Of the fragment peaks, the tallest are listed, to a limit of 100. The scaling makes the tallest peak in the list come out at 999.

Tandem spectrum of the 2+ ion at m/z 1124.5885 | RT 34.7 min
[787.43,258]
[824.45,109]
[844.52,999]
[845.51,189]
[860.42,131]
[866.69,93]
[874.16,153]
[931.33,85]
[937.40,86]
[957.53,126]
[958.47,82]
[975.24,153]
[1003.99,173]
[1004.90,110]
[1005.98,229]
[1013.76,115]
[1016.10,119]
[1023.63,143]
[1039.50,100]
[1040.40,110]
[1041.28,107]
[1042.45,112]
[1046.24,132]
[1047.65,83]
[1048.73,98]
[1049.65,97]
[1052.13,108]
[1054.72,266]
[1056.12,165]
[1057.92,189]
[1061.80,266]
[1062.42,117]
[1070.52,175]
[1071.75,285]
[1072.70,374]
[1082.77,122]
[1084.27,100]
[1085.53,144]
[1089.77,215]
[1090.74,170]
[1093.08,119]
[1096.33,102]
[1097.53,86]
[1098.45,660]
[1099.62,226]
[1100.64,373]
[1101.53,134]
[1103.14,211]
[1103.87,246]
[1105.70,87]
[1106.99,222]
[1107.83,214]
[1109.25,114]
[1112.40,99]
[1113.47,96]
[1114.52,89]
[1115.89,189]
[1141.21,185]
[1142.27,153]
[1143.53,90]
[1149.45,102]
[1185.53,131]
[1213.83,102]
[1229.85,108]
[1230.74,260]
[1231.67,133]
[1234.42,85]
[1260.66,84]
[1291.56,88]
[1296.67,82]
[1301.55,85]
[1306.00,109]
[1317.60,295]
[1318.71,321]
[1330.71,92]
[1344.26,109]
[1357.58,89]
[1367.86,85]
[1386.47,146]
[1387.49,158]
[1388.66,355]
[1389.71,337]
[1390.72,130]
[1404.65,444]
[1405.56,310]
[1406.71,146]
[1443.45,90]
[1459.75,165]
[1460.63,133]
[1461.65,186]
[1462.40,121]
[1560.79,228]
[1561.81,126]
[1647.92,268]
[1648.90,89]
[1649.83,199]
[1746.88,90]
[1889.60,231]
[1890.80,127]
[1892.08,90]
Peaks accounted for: 787.43 y8 | 844.52 y9 +G | 957.53 y10 +I | 1070.52 y11 +L | 1230.74 y12 +C(cam) | 1317.60 y13 +S | 1388.66 y14 +A | 1459.75 y15 +A | 1560.79 y16 +T | 1647.92 y17 +S | 1746.88 y18 +V | 874.16 y18²⁺ | 860.42 b9 | 931.33 b10 +A | 1291.56 b13 +SC(cam)L | 1404.65 b14 +I | 1461.65 b15 +G | 845.51 y9 iso1 | 958.47 y10 iso1 | 1231.67 y12 iso1 | 1389.71 y14 iso1 | 1405.56 b14 iso1 | 1460.63 y15 iso1 | 1561.81 y16 iso1 | 1648.90 y17 iso1
Proposed peptide: GIAMEVSTAASC(cam)LIGGSNAVIVK (prob. 99%)
Mods: carbamidomethylation on C12
Calculated mass: 2247.1603 Da
Mass error: +1.0 ppm
Share of listed intensity explained: 33%
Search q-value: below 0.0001
Source protein: Acetyl-CoA decarbonylase/synthase complex subunit delta (acsD, A0AAC9QTQ6)
Position in protein: 272-294
Species: Eubacterium limosum
Precursor neutral mass: 2247.162 Da
Order taken from the database: G1-E5, G16-K23

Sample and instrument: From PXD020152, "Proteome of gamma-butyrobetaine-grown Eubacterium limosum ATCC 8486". organism=Eubacterium limosum. Sample details: strain: ATCC 8486; genome: CP019962.1; material: cells; treatment: gamma-butyrobetaine as growth substrate; dose: 50 mM; medium: defined anaerobic low salt medium. Digested with trypsin. Spectrometer: Orbitrap Fusion. The fragment scans are low resolution (about ±0.5 m/z).